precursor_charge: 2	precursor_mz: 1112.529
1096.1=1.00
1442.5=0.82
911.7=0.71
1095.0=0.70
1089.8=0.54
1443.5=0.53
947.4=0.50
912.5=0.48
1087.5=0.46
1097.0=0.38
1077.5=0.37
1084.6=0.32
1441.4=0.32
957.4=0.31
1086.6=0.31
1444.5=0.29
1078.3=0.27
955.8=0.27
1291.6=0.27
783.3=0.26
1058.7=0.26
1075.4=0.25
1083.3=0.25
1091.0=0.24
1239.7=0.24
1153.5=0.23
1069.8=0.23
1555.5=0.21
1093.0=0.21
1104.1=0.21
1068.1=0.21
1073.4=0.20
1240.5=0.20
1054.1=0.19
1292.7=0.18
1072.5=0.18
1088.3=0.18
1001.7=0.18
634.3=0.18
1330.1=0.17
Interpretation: LSDSPGLIN[Deamidated]SSPYEEGWMIK, 0.50
Observed mass: 2223.043 Da
Fragment matches: 634.3 = y5 | 783.3 = b8 | 911.7 = y16 2+ | 1072.5 = b11 | 1441.4 = y12

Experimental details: Proteins were cut into peptides with trypsin. MS/MS fragmentation: CID. Fragments were measured at unit resolution, so match them within 0.5 m/z.